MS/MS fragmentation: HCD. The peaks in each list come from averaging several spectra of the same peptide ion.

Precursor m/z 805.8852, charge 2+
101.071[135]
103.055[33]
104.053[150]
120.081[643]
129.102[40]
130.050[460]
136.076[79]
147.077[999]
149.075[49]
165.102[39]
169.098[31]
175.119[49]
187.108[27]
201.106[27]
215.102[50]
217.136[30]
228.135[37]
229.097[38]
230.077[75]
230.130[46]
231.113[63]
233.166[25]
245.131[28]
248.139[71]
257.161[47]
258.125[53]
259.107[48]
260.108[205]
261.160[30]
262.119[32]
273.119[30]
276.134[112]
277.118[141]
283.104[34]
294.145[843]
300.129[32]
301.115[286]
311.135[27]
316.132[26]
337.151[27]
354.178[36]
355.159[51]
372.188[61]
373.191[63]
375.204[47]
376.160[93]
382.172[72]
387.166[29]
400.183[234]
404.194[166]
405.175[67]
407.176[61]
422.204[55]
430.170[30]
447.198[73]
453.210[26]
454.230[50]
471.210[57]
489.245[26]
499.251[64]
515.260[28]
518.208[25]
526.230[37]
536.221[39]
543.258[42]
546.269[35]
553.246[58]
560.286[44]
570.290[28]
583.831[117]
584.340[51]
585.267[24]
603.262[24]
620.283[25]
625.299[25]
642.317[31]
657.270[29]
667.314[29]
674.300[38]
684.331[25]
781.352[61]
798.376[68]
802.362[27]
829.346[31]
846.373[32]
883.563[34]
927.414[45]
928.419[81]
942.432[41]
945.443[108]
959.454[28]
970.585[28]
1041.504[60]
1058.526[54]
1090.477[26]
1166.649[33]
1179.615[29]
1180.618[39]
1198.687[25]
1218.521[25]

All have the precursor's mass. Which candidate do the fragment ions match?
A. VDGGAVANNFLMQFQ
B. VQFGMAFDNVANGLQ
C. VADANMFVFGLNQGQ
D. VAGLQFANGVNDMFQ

(A)

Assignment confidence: 0.99
Identified fragments: y1 147.077 | y2 294.145 | F immonium 120.081 | y1-NH3 130.050 | internal DGGA 301.115 | b5 400.183 | internal MQ 260.108 | y3-H2O 404.194 | M immonium 104.053 | y2-NH3 277.118 | Q immonium 101.071 | y2-H2O 276.134 | b10 945.443 | internal NNF 376.160 | b10-NH3 928.419 | internal DGG 230.077 | internal ANNF 447.198 | b5-H2O 382.172 | b9 798.376 | y3-NH3 405.175 | b6 499.251 | internal LMQ 373.191 | internal MQF 407.176 | b9-NH3 781.352 | a5 372.188 | y4 553.246 | y3 422.204 | b11 1058.526 | b2 215.102 | internal NFL 375.204 | y4-NH3 536.221 | internal NN 229.097 | internal GAV 228.135 | internal ANN 300.129 | internal NF 262.119 | internal LM-CO 217.136 | internal FL 261.160 | b7 570.290 | internal LM 245.131 | a2 187.108 | b4-H2O 311.135 | internal NNFL 489.245 | internal FL-CO 233.166 | b8 684.331